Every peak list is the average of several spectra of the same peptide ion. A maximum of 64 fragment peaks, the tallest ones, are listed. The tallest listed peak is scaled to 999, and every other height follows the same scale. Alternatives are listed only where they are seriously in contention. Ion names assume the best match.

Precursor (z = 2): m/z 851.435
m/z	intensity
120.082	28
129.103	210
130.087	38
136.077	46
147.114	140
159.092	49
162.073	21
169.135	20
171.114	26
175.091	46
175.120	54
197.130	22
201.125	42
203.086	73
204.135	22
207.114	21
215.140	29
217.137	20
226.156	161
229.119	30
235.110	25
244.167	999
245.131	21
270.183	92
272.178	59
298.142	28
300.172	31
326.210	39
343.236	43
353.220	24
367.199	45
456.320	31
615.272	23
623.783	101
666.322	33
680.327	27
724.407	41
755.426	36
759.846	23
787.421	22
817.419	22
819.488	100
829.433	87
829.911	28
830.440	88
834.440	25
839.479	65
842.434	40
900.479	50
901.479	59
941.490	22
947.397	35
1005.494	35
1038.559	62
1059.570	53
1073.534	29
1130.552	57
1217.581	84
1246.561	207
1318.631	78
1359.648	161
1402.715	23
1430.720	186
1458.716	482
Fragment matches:
129.103	y1-H2O
130.087	y1-NH3
147.114	y1
159.092	imm W
169.135	int. VP-CO
171.114	int. LG
197.130	int. VP
201.125	int. DL-CO
226.156	y2-H2O
229.119	int. DL
244.167	y2
272.178	a2
300.172	b2
326.210	y3-NH3
343.236	y3
456.320	y4
615.272	b11-NH3++
623.783	b11++
680.327	b12++
842.434	p-H2O++
1246.561	b11
1359.648	b12
1402.715	y13
1430.720	a13
1458.716	b13
Possible sequences:
1) WLGTADRMEADLVPK (high, 90%)
Mods: none
Molecular formula: C75H120N20O23S
Calculated mass: 1700.8556 Da
Intensity explained: 65%
Bonds covered: 5 of 14
Source protein: UDP-N-acetylglucosamine--N-acetylmuramyl-(pentapeptide) pyrophosphoryl-undecaprenol N-acetylglucosamine transferase (murG, P17443)
Protein positions: 38-52
Protein's organism: Escherichia coli

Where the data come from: Sample origin: Escherichia coli. The technique used to fragment the peptides was HCD.